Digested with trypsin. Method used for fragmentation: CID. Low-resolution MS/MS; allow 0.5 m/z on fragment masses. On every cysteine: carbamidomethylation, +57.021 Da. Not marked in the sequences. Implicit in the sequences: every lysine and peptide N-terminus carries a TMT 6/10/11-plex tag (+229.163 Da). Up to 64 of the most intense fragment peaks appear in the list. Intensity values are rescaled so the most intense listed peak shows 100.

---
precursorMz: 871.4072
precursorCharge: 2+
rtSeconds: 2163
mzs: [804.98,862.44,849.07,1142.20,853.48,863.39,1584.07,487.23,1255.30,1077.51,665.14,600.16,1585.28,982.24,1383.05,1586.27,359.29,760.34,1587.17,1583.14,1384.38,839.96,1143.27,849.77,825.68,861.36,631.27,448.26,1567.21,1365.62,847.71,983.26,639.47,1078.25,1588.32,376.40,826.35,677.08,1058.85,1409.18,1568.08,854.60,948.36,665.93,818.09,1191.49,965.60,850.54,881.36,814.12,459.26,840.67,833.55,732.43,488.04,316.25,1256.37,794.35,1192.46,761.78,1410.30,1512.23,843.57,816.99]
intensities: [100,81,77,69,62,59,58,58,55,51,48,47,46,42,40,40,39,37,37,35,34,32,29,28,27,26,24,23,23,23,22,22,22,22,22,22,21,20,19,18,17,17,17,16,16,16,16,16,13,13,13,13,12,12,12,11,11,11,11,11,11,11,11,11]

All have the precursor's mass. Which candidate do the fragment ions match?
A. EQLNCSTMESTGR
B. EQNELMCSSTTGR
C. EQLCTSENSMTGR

Selected: C, EQLCTSENSMTGR. Matched b and y ions stand at 7 for A, 6 for B and 16 for C.

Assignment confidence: secure, 99%
Annotated peaks: 359.29: b(1) | 459.26: a(2) | 487.23: b(2) | 488.04: b(2) iso1 | 600.16: b(3) | 665.14: y(6) | 760.34: b(4) | 794.35: y(7) | 861.36: b(5) | 862.44: precursor-H2O^2 | 881.36: y(8) | 948.36: b(6) | 982.24: y(9) | 983.26: y(9) iso1 | 1077.51: b(7) | 1142.20: y(10) | 1143.27: y(10) iso1 | 1191.49: b(8) | 1192.46: b(8) iso1 | 1255.30: y(11) | 1256.37: y(11) iso1